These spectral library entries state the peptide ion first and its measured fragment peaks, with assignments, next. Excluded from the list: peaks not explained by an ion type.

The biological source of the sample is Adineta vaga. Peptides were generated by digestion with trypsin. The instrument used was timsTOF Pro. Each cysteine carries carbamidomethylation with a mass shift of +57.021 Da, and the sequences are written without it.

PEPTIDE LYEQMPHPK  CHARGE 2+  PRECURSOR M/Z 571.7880
* (235.119; 6) <int(PH)>
* (249.161; 26) <a2>
* (277.154; 8) <b2>
* (363.216; 5) <y3-H2O>
* (478.279; 43) <y4>
* (609.323; 25) <y5>
* (720.347; 11) <y6-NH3>
* (737.375; 35) <y6>
* (848.404; 16) <y7-H2O>
* (866.419; 100) <y7>
* (1029.483; 40) <y8>
P(correct): 0.99

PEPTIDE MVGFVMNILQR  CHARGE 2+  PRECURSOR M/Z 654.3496
* (231.117; 5) <b2>
* (288.136; 16) <b3>
* (407.211; 23) <a4>
* (416.266; 11) <y3>
* (435.205; 15) <b4>
* (529.346; 7) <y4>
* (643.389; 52) <y5>
* (774.430; 90) <y6>
* (873.499; 81) <y7>
* (1020.564; 5) <y8>
* (1077.587; 100) <y9>
* (1176.663; 7) <y10>
P(correct): 0.99